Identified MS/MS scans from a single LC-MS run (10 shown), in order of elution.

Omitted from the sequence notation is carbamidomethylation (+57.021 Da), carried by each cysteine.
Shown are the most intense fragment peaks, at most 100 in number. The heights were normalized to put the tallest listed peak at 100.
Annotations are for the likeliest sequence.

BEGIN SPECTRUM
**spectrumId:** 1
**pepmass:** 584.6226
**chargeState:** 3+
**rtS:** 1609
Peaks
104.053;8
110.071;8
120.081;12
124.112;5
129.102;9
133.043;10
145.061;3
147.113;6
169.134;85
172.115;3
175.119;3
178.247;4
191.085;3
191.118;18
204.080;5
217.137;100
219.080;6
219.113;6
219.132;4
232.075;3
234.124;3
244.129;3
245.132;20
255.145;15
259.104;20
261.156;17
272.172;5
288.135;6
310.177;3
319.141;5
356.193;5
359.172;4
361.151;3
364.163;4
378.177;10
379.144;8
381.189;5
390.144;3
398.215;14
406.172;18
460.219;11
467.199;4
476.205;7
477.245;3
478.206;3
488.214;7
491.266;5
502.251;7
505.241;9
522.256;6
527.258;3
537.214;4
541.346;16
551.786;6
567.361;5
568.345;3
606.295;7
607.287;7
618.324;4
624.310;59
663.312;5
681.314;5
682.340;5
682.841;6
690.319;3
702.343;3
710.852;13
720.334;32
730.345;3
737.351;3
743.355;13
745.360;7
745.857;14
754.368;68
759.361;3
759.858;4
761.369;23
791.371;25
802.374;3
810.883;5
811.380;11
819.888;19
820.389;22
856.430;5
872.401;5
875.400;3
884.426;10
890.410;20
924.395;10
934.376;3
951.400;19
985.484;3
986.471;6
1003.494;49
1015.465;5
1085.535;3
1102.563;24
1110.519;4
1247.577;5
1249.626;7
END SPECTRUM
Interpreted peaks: 147.11 = y1, 261.16 = y2, 398.22 = y3, 527.26 = y4, 624.31 = y5, 761.37 = y6, 381.19 = y6(2+), 890.41 = y7, 1003.49 = y8, 502.25 = y8(2+), 1102.56 = y9, 551.79 = y9(2+), 1249.63 = y10, 682.34 = y11(2+), 710.85 = y12(2+), 754.37 = y13(2+), 819.89 = y14(2+), 245.13 = b2, 129.10 = y1-H2O, 244.13 = y2-NH3, 606.30 = y5-H2O, 607.29 = y5-NH3, 743.36 = y6-H2O, 872.40 = y7-H2O, 985.48 = y8-H2O, 986.47 = y8-NH3, 1085.54 = y9-NH3, 702.34 = y12-NH3(2+), 745.36 = y13-H2O(2+), 745.86 = y13-NH3(2+), 810.88 = y14-H2O(2+), 811.38 = y14-NH3(2+), 737.35 = b13-H2O(2+), 217.14 = a2, 145.06 = internal SG, 191.09 = internal MS-CO, 219.08 = internal MS, 259.10 = internal SGN, 319.14 = internal GNF, 364.16 = internal EHP, 390.14 = internal MSGN, 406.17 = internal SGNF, 477.25 = internal LEHP, 478.21 = internal PEHN, 104.05 = M immonium, 110.07 = H immonium, 120.08 = F immonium, 682.84 = y11(2+) 13C, 820.39 = y14(2+) 13C
Best hit: IMSGNFVLEHPEHNK
How sure: 0.99
Another precursor seems to contribute: AFCAGGDMNVK, charge 2, m/z 585.26; its peaks: 219.11 = b2, 379.14 = b3, 491.27 = y4, 663.31 = y6, 720.33 = y7, 791.37 = y8, 951.40 = y9

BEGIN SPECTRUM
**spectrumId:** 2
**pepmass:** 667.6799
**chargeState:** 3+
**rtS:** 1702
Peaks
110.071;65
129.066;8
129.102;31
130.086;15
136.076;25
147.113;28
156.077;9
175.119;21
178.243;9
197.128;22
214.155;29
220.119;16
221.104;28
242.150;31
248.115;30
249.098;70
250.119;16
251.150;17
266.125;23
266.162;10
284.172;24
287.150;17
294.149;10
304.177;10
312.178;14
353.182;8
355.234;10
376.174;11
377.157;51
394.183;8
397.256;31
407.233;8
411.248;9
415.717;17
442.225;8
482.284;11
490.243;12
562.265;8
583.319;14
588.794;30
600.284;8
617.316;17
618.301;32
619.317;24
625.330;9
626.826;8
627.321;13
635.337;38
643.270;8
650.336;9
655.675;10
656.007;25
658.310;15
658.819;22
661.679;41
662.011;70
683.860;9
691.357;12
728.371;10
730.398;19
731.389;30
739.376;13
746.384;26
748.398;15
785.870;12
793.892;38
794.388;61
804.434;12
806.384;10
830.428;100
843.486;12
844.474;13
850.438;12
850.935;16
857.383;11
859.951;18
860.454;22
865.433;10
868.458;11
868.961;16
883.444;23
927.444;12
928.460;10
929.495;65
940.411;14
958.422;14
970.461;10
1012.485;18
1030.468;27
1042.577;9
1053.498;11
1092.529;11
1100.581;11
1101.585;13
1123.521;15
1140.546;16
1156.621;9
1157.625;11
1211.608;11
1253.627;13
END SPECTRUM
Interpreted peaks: 147.11 = y1, 284.17 = y2, 397.26 = y3, 583.32 = y5, 746.38 = y6, 883.44 = y7, 442.23 = y7(2+), 1012.49 = y8, 1140.55 = y9, 1253.63 = y10, 627.32 = y10(2+), 683.86 = y11(2+), 804.43 = y13(2+), 868.46 = y14(2+), 266.13 = b2, 394.18 = b3, 129.10 = y1-H2O, 130.09 = y1-NH3, 266.16 = y2-H2O, 728.37 = y6-H2O, 865.43 = y7-H2O, 1123.52 = y9-NH3, 562.27 = y9-NH3(2+), 739.38 = y12-NH3(2+), 859.95 = y14-NH3(2+), 248.12 = b2-H2O, 249.10 = b2-NH3, 376.17 = b3-H2O, 377.16 = b3-NH3, 490.24 = b4-NH3, 617.32 = b5-H2O, 618.30 = b5-NH3, 730.40 = b6-H2O, 731.39 = b6-NH3, 843.49 = b7-H2O, 844.47 = b7-NH3, 1100.58 = b9-H2O, 793.89 = b13-H2O(2+), 794.39 = b13-NH3(2+), 850.44 = b14-H2O(2+), 661.68 = precursor-H2O(3+), 662.01 = precursor-NH3(3+), 251.15 = internal LH, 355.23 = internal LQL, 110.07 = H immonium, 136.08 = Y immonium, 850.94 = b14-H2O(2+) 13C, 860.45 = y14-NH3(2+) 13C, 868.96 = y14(2+) 13C, 1101.59 = b9-H2O 13C
Best hit: QHQLQLIQEHYADLHK
How sure: 0.99
Another precursor seems to contribute: QLTNDGSQNIVYGQAVHR, charge 3, m/z 667.34; its peaks: 175.12 = y1, 242.15 = b2, 312.18 = y2, 411.25 = y3, 482.28 = y4, 830.43 = y7, 929.50 = y8, 958.42 = b9, 1042.58 = y9, 1156.62 = y10

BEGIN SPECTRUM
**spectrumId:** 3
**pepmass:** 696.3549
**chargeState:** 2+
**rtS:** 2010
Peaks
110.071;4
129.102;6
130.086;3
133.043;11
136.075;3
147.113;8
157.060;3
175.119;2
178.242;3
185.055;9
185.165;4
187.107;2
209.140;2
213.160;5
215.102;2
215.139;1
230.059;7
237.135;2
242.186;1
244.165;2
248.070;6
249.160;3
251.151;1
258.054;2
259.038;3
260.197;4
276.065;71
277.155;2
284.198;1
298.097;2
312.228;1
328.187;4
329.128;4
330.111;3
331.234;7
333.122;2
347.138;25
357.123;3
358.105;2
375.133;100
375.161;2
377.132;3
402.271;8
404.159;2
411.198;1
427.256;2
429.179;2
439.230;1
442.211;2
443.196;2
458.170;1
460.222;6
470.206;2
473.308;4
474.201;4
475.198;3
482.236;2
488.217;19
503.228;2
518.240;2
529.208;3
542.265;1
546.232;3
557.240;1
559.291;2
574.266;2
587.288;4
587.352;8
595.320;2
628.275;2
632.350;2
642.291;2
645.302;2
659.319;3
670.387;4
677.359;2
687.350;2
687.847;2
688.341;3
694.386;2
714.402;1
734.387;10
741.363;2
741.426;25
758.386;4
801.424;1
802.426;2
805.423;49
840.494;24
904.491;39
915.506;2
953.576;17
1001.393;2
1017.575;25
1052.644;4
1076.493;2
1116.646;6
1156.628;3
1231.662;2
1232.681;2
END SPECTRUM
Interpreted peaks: 147.11 = y1, 260.20 = y2, 331.23 = y3, 402.27 = y4, 473.31 = y5, 587.35 = y6, 734.39 = y7, 805.42 = y8, 904.49 = y9, 1017.58 = y10, 1116.65 = y11, 1231.66 = y12, 276.07 = b2, 375.13 = b3, 488.22 = b4, 587.29 = b5, 129.10 = y1-H2O, 130.09 = y1-NH3, 242.19 = y2-H2O, 670.39 = y7-CH4SO, 741.43 = y8-CH4SO, 840.49 = y9-CH4SO, 953.58 = y10-CH4SO, 1052.64 = y11-CH4SO, 258.05 = b2-H2O, 357.12 = b3-H2O, 470.21 = b4-H2O, 741.36 = b7-CH4SO, 133.04 = a1, 248.07 = a2, 347.14 = a3, 460.22 = a4, 559.29 = a5, 687.35 = precursor-H2O(2+), 687.85 = precursor-NH3(2+), 185.17 = internal VL-CO, 187.11 = internal DV-CO, 213.16 = internal VL, 215.10 = internal DV, 284.20 = internal LVA, 312.23 = internal VLV, 328.19 = internal DVL, 333.12 = internal AM[Oxidation]N, 404.16 = internal AM[Oxidation]NA, 427.26 = internal DVLV
Best hit: CDVLVAM[Oxidation]NAAALK
How sure: 0.99

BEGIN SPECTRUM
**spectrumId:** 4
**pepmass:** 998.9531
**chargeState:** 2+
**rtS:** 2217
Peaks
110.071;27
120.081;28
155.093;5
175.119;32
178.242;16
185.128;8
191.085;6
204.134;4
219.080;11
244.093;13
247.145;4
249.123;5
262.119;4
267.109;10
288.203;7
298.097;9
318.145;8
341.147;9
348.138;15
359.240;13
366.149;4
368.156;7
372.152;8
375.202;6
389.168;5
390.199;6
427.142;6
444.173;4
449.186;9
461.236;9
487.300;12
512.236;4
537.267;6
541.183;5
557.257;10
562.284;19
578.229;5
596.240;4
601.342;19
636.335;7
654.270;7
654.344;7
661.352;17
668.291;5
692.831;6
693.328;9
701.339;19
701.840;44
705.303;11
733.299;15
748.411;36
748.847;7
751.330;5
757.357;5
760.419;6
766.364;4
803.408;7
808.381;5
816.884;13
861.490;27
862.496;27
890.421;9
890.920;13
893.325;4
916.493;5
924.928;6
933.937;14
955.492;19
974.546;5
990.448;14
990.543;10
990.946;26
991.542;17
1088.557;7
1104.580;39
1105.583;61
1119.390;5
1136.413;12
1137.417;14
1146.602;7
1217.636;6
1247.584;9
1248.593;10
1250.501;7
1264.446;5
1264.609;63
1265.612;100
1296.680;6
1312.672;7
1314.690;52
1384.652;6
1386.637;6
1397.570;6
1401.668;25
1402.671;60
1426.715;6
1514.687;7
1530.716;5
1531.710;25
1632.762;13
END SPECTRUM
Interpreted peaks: 175.12 = y1, 288.20 = y2, 359.24 = y3, 487.30 = y4, 601.34 = y5, 748.41 = y6, 861.49 = y7, 990.54 = y8, 1104.58 = y9, 1264.61 = y10, 1401.67 = y11, 701.34 = y11(2+), 1530.72 = y12, 219.08 = b2, 366.15 = b3, 596.24 = b5, 733.30 = b6, 893.33 = b7, 1136.41 = b9, 1247.58 = y10-NH3, 1384.65 = y11-NH3, 692.83 = y11-NH3(2+), 924.93 = y15-NH3(2+), 348.14 = b3-H2O, 449.19 = b4-H2O, 578.23 = b5-H2O, 1119.39 = b9-NH3, 191.09 = a2, 705.30 = a6, 990.45 = precursor-NH3(2+), 368.16 = internal TEH, 375.20 = internal IFN, 427.14 = internal EHC, 541.18 = internal EHCN, 110.07 = H immonium, 120.08 = F immonium, 693.33 = y11-NH3(2+) 13C, 862.50 = y7 13C, 990.95 = precursor-NH3(2+) 13C, 1137.42 = b9 13C, 1248.59 = y10-NH3 13C
Best hit: MSFTEHCNEIFNQAIR
How sure: 0.99

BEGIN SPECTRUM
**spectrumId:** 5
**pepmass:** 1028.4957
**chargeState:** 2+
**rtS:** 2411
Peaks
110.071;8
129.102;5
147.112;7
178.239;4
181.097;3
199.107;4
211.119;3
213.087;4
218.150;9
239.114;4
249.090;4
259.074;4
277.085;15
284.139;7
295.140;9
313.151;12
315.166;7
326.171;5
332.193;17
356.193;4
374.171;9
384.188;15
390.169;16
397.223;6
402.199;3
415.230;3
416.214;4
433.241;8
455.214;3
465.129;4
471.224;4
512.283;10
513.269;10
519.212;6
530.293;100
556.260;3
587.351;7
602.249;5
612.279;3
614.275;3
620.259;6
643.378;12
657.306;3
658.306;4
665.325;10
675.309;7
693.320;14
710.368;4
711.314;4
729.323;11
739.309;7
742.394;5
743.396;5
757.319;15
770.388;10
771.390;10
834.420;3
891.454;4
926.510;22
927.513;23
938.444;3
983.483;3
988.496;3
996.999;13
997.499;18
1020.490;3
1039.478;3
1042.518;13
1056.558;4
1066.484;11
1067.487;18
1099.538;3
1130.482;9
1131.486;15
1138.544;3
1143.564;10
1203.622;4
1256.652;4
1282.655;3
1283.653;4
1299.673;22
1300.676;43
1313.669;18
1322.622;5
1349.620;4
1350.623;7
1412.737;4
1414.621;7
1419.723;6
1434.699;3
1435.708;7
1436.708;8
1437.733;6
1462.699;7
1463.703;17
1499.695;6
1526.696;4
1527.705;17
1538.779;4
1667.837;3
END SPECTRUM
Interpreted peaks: 147.11 = y1, 218.15 = y2, 332.19 = y3, 433.24 = y4, 530.29 = y5, 643.38 = y6, 926.51 = y8, 1299.67 = y11, 277.09 = b2, 390.17 = b3, 519.21 = b4, 620.26 = b5, 757.32 = b6, 1130.48 = b9, 614.28 = b10(2+), 1526.70 = b12, 129.10 = y1-H2O, 315.17 = y3-NH3, 415.23 = y4-H2O, 416.21 = y4-NH3, 512.28 = y5-H2O, 513.27 = y5-NH3, 1282.66 = y11-NH3, 213.09 = b2-CH4SO, 259.07 = b2-H2O, 326.17 = b3-CH4SO, 455.21 = b4-CH4SO, 556.26 = b5-CH4SO, 602.25 = b5-H2O, 693.32 = b6-CH4SO, 739.31 = b6-H2O, 1066.48 = b9-CH4SO, 1349.62 = b11-CH4SO, 1462.70 = b12-CH4SO, 249.09 = a2, 729.32 = a6, 181.10 = internal PT-H2O, 199.11 = internal PT, 211.12 = internal TH-CO, 239.11 = internal TH, 284.14 = internal PW, 295.14 = internal PTN-H2O, 313.15 = internal PTN, 374.17 = internal PFE, 384.19 = internal PTNA, 397.22 = internal PWL, 471.22 = internal PFEP, 657.31 = internal PFEPW, 770.39 = internal PFEPWL, 110.07 = H immonium, 927.51 = y8 13C, 1283.65 = y11-NH3 13C
Best hit: M[Oxidation]EIETHPFEPWLPTNAK
How sure: 0.99

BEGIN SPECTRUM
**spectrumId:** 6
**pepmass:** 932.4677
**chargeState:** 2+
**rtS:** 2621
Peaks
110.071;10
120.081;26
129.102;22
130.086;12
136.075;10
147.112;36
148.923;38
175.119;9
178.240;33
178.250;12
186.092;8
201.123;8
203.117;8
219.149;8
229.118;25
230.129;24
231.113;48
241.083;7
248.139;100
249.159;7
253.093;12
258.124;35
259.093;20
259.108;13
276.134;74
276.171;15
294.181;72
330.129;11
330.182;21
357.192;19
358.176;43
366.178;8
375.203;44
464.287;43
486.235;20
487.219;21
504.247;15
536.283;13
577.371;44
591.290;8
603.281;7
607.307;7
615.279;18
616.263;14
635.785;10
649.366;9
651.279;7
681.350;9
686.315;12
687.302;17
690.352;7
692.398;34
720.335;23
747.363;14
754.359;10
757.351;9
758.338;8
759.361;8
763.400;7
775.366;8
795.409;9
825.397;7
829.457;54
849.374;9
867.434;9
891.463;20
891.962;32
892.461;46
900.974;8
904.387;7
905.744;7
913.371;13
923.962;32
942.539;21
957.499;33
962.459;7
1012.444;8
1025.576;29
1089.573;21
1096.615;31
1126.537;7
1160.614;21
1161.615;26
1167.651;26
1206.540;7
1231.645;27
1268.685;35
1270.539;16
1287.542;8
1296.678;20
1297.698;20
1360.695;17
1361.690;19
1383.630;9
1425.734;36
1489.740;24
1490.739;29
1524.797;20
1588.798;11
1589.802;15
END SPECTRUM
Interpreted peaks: 147.11 = y1, 294.18 = y2, 464.29 = y4, 577.37 = y5, 692.40 = y6, 829.46 = y7, 942.54 = y8, 1089.57 = y9, 1160.61 = y10, 1231.65 = y11, 1360.70 = y12, 1489.74 = y13, 1588.80 = y14, 276.13 = b2, 375.20 = b3, 504.25 = b4, 775.37 = b7, 129.10 = y1-H2O, 130.09 = y1-NH3, 276.17 = y2-H2O, 1025.58 = y9-CH4SO, 536.28 = y9-H2O(2+), 1096.62 = y10-CH4SO, 1167.65 = y11-CH4SO, 1425.73 = y13-CH4SO, 1524.80 = y14-CH4SO, 258.12 = b2-H2O, 259.11 = b2-NH3, 357.19 = b3-H2O, 358.18 = b3-NH3, 486.24 = b4-H2O, 487.22 = b4-NH3, 615.28 = b5-H2O, 616.26 = b5-NH3, 686.32 = b6-H2O, 687.30 = b6-NH3, 757.35 = b7-H2O, 758.34 = b7-NH3, 904.39 = b8-H2O, 1270.54 = b11-NH3, 1383.63 = b12-NH3, 720.34 = b13-H2O(2+), 248.14 = a2, 747.36 = a7, 923.96 = precursor-NH3(2+), 201.12 = internal VE-CO, 229.12 = internal VE, 241.08 = internal EE-H2O, 253.09 = internal HD, 259.09 = internal EE, 330.13 = internal EEA, 366.18 = internal LHD, 110.07 = H immonium, 120.08 = F immonium, 1161.62 = y10 13C, 1361.69 = y12 13C, 1490.74 = y13 13C, 1589.80 = y14 13C
Best hit: QFVEEAAM[Oxidation]LHDIGIFK
How sure: 0.99

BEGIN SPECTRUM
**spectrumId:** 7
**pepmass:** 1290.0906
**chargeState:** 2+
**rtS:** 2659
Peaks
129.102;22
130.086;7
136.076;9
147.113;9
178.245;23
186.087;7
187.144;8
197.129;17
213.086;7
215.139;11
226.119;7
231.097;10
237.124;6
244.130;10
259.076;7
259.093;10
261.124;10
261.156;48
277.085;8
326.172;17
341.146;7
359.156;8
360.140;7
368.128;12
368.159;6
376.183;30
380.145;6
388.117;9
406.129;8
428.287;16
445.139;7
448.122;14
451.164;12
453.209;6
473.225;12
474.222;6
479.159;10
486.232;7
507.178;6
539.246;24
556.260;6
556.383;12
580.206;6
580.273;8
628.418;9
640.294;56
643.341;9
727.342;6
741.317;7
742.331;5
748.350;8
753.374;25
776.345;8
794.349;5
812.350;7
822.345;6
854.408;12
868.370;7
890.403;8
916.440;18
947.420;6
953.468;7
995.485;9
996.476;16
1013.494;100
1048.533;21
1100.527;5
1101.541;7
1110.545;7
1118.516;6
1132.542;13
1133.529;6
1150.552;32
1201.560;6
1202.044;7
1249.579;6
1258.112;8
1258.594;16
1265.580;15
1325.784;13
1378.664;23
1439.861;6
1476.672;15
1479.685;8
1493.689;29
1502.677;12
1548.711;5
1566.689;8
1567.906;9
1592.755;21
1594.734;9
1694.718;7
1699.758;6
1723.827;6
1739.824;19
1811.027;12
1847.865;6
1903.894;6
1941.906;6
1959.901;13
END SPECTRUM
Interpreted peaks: 147.11 = y1, 261.16 = y2, 376.18 = y3, 539.25 = y4, 640.29 = y5, 753.37 = y6, 916.44 = y7, 1013.49 = y8, 1150.55 = y9, 1265.58 = y10, 1378.66 = y11, 1493.69 = y12, 1592.76 = y13, 1739.82 = y14, 1959.90 = y16, 215.14 = b2, 473.23 = b4, 1566.69 = b13, 129.10 = y1-H2O, 130.09 = y1-NH3, 244.13 = y2-NH3, 359.16 = y3-NH3, 995.49 = y8-H2O, 996.48 = y8-NH3, 1132.54 = y9-H2O, 1133.53 = y9-NH3, 1476.67 = y12-NH3, 1941.91 = y16-H2O, 197.13 = b2-H2O, 326.17 = b3-H2O, 556.26 = b5-CH4SO, 776.35 = b7-CH4SO, 1502.68 = b13-CH4SO, 187.14 = a2, 213.09 = internal TE-H2O, 231.10 = internal TE, 259.08 = internal EM[Oxidation]-H2O, 259.09 = internal EE, 261.12 = internal PY, 277.09 = internal EM[Oxidation], 360.14 = internal TEE, 368.13 = internal M[Oxidation]GY, 368.16 = internal GYF, 380.15 = internal TYD, 388.12 = internal EEM[Oxidation]-H2O, 406.13 = internal EEM[Oxidation], 507.18 = internal TEEM[Oxidation], 136.08 = Y immonium
Best hit: LTEEM[Oxidation]GYFVDLDHPYITYDNK
How sure: 0.99

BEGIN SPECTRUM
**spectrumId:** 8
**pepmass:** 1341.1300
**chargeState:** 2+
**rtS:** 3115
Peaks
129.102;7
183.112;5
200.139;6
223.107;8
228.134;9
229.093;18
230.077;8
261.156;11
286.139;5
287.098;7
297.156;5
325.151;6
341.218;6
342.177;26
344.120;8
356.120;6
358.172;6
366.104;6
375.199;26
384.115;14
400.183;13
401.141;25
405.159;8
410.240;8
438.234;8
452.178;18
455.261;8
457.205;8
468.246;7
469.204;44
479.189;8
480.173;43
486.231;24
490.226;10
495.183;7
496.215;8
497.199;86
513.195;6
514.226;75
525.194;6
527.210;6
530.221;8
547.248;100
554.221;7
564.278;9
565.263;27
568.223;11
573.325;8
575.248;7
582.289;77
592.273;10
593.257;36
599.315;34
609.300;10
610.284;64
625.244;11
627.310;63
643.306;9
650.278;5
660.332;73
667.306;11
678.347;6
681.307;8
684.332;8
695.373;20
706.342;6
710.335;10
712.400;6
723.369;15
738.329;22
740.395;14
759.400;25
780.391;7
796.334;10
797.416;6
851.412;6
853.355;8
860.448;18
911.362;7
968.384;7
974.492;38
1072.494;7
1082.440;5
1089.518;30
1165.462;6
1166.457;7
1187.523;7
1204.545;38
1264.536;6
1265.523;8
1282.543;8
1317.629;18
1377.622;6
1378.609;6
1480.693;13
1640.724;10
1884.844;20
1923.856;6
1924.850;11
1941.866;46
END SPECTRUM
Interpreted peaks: 261.16 = y2, 375.20 = y3, 490.23 = y4, 547.25 = y5, 660.33 = y6, 759.40 = y7, 860.45 = y8, 974.49 = y9, 1089.52 = y10, 1204.55 = y11, 1317.63 = y12, 1480.69 = y13, 1640.72 = y14, 1884.84 = y16, 1941.87 = y17, 286.14 = b3, 400.18 = b4, 514.23 = b5, 627.31 = b6, 740.40 = b7, 797.42 = b8, 129.10 = y1-H2O, 358.17 = y3-NH3, 530.22 = y5-NH3, 643.31 = y6-NH3, 1072.49 = y10-NH3, 1187.52 = y11-NH3, 1923.86 = y17-H2O, 1924.85 = y17-NH3, 496.22 = b5-H2O, 497.20 = b5-NH3, 609.30 = b6-H2O, 610.28 = b6-NH3, 723.37 = b7-NH3, 780.39 = b8-NH3, 486.23 = a5, 599.32 = a6, 712.40 = a7, 200.14 = internal NI-CO, 228.13 = internal NI, 229.09 = internal NN, 230.08 = internal DN, 287.10 = internal GDN, 341.22 = internal NII, 342.18 = internal NNI, 344.12 = internal DNN, 401.14 = internal GDNN, 405.16 = internal PFC, 455.26 = internal NNII, 457.21 = internal DNNI, 568.22 = internal PFCY, 681.31 = internal PFCYI, 796.33 = internal PFCYID
Best hit: IGDNNIIGPFCYIDDNTVIGDNNK
How sure: 0.99

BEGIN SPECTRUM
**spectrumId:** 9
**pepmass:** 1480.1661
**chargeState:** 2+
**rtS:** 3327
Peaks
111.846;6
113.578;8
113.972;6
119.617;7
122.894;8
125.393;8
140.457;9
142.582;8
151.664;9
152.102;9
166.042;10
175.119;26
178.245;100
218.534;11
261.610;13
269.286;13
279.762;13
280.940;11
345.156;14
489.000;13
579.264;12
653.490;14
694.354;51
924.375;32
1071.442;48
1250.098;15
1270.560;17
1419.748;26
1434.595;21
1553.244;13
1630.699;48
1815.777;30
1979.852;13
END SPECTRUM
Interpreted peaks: 175.12 = y1, 924.38 = y7, 1071.44 = y8, 1434.60 = y11, 1630.70 = y13, 1815.78 = y15, 345.16 = b3
Best hit: TGWTVVASENVNAPVFTDFPMTMECR
How sure: 0.90

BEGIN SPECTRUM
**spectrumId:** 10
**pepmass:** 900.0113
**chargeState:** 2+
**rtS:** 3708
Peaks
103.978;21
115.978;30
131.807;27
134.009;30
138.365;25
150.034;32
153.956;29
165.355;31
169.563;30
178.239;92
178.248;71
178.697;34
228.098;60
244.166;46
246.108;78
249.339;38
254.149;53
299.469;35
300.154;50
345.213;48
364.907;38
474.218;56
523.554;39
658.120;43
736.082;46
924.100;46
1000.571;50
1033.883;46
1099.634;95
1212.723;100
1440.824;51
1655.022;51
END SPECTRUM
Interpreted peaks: 244.17 = y2, 345.21 = y3, 1000.57 = y10, 1099.63 = y11, 1212.72 = y12, 1440.82 = y14, 246.11 = b3, 474.22 = b5, 228.10 = b3-H2O, 300.15 = internal AID
Best hit: SSAIDILVVDSVAALTPK
How sure: 0.90

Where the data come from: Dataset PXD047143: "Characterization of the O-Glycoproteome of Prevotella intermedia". The material is from Prevotella intermedia ATCC 25611 = DSM 20706. Sample conditions: strain: ATCC 25611. Protease: trypsin. These are HCD spectra acquired on Orbitrap Fusion Lumos.